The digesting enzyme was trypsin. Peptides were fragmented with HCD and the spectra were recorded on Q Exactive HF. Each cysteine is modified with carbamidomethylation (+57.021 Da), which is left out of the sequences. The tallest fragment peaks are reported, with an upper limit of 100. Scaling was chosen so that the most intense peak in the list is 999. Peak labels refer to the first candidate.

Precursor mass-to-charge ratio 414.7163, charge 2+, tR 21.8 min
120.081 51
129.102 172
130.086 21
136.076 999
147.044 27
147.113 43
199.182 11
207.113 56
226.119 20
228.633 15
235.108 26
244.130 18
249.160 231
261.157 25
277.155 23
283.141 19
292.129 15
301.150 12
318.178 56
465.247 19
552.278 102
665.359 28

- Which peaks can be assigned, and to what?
  136.076 = imm. Y; 249.160 = a2; 129.102 = y1-H2O; 552.278 = y5; 207.113 = internal FS-CO; 120.081 = imm. F; 147.113 = y1; 665.359 = y6; 235.108 = internal FS; 261.157 = y2; 277.155 = b2; 130.086 = y1-NH3; 244.130 = y2-NH3; 292.129 = internal GFS

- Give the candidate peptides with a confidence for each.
  YIGFSNK (strong, 90%)

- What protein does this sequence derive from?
  GTPase IMAP family member 8 (GIMAP8, A0A8V1ADB3), residues 930 to 936.

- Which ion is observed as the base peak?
  The ion imm. Y gives the peak at m/z 136.076; it corresponds to the immonium ion of tyrosine.